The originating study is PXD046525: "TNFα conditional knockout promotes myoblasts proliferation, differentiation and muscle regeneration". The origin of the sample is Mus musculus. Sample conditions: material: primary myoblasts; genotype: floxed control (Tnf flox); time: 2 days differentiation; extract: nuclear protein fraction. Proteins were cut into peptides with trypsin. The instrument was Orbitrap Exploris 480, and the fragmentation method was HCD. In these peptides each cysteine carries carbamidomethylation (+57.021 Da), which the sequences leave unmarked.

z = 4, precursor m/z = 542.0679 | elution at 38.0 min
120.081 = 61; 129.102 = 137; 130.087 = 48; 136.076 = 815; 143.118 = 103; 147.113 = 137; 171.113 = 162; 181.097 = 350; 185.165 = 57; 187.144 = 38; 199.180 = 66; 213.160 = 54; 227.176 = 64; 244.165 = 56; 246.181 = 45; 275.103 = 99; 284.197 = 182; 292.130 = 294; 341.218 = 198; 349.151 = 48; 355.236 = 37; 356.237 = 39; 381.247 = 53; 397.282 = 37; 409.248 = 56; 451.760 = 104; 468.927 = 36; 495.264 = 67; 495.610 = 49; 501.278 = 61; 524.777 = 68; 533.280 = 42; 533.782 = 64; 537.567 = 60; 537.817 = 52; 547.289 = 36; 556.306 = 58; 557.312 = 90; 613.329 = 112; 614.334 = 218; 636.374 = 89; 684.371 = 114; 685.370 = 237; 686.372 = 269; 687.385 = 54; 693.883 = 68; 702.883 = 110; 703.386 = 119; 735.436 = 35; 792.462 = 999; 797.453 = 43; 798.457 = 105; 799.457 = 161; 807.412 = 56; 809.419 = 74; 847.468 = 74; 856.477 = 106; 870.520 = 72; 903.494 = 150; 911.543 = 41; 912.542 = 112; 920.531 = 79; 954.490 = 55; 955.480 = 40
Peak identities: 147.113 (y1 +K) | 244.165 (y2 +P) | 341.218 (y3 +P) | 171.113 (y3^2) | 284.197 (y5^2 +LI) | 381.247 (y7^2 +PP) | 702.883 (b12^2) | 468.927 (b12^3) | 501.278 (b13^3 +P) | 856.477 (b15^2 +PL) | 129.102 (y1-18) | 130.087 (y1-17) | 693.883 (b12-18^2) | 847.468 (b15-18^2) | 537.567 (precursor-18^4) | 537.817 (precursor-18^4 isotope) | 703.386 (b12^2 isotope)
Top candidate: EEERPKPSRPVVPPLIPPK - 0.90
Modifications: none; Chemical formula: C99H165N27O27; Theoretical neutral mass: 2164.2368 Da; Explained intensity: 22%; Backbone bonds with an ion: 7 of 18; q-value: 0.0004; Source protein: Troponin T, slow skeletal muscle (Tnnt1, O88346); Protein's organism: Mus musculus; Residues whose order the peaks leave open: E1-V12
Probably mixed in: YQGVNLYVK (2+), giving 246.181 (y2) | 292.130 (b2) | 349.151 (b3) | 409.248 (y3) | 636.374 (y5) | 735.436 (y6) | 792.462 (y7)